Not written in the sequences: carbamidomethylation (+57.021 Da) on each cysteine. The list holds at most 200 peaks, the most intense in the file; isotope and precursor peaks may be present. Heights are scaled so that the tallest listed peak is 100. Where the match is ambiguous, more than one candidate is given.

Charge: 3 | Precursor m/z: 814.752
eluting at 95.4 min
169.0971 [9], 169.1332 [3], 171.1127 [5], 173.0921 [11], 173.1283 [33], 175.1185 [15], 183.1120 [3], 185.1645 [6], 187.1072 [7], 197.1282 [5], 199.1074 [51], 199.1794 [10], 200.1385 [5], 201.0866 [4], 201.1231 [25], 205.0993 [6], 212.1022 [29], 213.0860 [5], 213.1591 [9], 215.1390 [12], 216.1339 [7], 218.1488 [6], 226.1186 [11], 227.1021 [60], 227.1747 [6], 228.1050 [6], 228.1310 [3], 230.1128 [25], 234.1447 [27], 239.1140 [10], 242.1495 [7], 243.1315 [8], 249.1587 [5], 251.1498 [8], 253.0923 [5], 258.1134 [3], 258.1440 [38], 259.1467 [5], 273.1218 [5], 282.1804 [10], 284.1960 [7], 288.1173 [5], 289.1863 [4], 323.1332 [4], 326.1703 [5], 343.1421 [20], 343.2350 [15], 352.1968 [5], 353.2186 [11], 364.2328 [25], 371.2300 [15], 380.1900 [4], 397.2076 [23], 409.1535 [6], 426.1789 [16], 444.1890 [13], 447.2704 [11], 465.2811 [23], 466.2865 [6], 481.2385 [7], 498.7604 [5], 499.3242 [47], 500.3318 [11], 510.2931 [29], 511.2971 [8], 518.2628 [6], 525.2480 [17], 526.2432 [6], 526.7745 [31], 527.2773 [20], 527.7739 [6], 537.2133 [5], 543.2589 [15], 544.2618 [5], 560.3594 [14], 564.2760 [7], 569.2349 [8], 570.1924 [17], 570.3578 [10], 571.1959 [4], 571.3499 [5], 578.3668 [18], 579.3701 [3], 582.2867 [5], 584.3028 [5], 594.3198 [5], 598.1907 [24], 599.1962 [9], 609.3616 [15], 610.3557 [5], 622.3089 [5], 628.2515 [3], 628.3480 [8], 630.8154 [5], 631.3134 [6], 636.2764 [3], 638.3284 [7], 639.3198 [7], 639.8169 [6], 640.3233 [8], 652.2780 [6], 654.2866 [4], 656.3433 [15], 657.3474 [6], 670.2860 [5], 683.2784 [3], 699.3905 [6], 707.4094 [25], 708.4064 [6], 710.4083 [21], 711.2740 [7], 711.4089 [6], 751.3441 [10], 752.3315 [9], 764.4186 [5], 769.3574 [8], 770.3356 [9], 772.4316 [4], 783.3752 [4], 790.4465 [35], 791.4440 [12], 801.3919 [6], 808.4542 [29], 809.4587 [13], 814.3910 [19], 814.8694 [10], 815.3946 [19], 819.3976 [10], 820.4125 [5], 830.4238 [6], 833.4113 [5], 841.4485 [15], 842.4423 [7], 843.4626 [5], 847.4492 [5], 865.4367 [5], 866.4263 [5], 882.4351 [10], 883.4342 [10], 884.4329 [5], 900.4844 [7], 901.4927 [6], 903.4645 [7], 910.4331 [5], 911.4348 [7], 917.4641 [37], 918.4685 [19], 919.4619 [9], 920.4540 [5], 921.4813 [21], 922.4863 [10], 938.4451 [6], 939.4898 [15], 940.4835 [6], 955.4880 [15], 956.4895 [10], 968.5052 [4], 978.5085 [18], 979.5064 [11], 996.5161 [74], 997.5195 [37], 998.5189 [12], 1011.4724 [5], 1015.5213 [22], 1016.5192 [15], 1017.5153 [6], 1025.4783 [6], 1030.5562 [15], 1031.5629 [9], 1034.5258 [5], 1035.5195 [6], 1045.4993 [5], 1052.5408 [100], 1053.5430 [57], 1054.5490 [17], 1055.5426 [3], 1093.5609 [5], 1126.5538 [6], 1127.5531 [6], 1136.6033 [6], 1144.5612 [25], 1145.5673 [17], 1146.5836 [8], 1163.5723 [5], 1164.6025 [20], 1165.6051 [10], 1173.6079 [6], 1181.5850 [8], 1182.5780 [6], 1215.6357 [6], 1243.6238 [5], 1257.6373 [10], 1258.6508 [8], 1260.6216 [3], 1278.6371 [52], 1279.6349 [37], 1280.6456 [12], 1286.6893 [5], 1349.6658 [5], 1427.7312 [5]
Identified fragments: 169.0971: internal PA; 173.1283: internal TV-28; 183.1120: internal TV-18; 185.1645: internal VL-28; 197.1282: internal TL-18; 199.1074: y3^2; 199.1794: a2; 201.1231: internal TV; 212.1022: internal PN; 213.1591: internal VL; 215.1390: internal TL; 216.1339: y2-18; 226.1186: internal GPA; 227.1021: internal PE; 227.1747: b2; 228.1050: internal PE iso1; 234.1447: y2; 239.1140: internal HT; 243.1315: internal LE; 251.1498: internal LH; 343.1421: internal PNM; 352.1968: internal LHT; 364.2328: b3; 397.2076: y3; 444.1890: internal PNMT; 447.2704: b4-18; 465.2811: b4; 466.2865: b4 iso1; 481.2385: internal HTLE; 498.7604: b9^2; 510.2931: y4; 511.2971: y4 iso1; 518.2628: y9-17^2; 526.7745: y9^2; 527.2773: y9^2 iso1; 527.7739: y9^2 iso2; 543.2589: internal PNMTV; 544.2618: internal PNMTV iso1; 560.3594: b5-18; 569.2349: internal PEPNM; 578.3668: b5; 579.3701: b5 iso1; 582.2867: y10-18^2; 609.3616: y5; 630.8154: y11-18^2; 631.3134: y11-17^2; 656.3433: internal PNMTVL; 657.3474: internal PNMTVL iso1; 670.2860: internal PEPNMT; 707.4094: b6; 708.4064: b6 iso1; 710.4083: y6; 711.4089: y6 iso1; 790.4465: b7-18; 791.4440: b7-18 iso1; 808.4542: b7; 809.4587: b7 iso1; 841.4485: y7; 921.4813: b8-18; 922.4863: b8-18 iso1; 939.4898: b8; 955.4880: y8; 956.4895: y8 iso1; 978.5085: b9-18; 979.5064: b9-18 iso1; 996.5161: b9; 997.5195: b9 iso1; 998.5189: b9 iso2; 1034.5258: y9-18; 1035.5195: y9-17; 1052.5408: y9; 1053.5430: y9 iso1; 1054.5490: y9 iso2; 1093.5609: b10; 1136.6033: a11; 1163.5723: y10-18; 1164.6025: b11; 1165.6051: b11 iso1; 1181.5850: y10; 1182.5780: y10 iso1; 1260.6216: y11-18; 1278.6371: y11; 1279.6349: y11 iso1; 1280.6456: y11 iso2; 1349.6658: y12
Candidate: ILHTLETMGPAPEPNMTVLYSK
Certainty: 99%
Elemental formula: C109H176N26O33S2
Share of listed intensity explained: 59%
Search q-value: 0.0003
Measured neutral mass: 2441.234 Da

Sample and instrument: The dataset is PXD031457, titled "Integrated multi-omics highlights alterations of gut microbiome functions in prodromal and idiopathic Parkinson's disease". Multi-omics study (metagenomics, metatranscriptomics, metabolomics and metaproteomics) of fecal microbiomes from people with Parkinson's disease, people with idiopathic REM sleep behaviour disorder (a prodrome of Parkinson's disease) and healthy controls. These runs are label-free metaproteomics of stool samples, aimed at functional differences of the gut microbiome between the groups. Recorded for this sample: organism: human gut metagenome; material: feces. The enzyme used for digestion was trypsin. The mass spectrometer was Q Exactive HF.